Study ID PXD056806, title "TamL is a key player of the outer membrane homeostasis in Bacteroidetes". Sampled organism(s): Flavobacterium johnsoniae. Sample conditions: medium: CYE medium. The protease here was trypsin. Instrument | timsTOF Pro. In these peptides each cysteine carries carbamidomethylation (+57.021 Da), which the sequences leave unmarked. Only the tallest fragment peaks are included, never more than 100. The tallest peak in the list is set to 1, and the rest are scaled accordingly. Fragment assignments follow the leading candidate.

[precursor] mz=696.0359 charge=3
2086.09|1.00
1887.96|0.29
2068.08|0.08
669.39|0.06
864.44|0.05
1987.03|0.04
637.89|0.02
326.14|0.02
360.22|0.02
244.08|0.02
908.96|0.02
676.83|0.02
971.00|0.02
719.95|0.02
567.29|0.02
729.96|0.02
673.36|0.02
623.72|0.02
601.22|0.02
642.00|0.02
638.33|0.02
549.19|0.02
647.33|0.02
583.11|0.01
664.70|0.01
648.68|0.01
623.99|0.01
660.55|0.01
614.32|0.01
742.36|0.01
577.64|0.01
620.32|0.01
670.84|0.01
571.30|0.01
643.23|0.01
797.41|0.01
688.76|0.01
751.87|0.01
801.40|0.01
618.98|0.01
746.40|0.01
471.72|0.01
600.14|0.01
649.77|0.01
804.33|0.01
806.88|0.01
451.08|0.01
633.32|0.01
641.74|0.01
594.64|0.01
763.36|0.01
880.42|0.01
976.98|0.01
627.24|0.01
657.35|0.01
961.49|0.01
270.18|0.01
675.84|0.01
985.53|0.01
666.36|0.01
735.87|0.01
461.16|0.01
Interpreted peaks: 360.22: y3 | 746.40: y6 | 908.96: y15++ | 1887.96: y16 | 1987.03: y17 | 270.18: b3 | 666.36: b7 | 670.84: b12++ | 961.49: b17-H2O++ | 2086.09: precursor
Candidate: VVASHTAIFREEEEKNVK, probable, 90%
Theoretical neutral mass: 2085.0855 Da
Error: +0.2 ppm
Bonds covered: 6 of 17
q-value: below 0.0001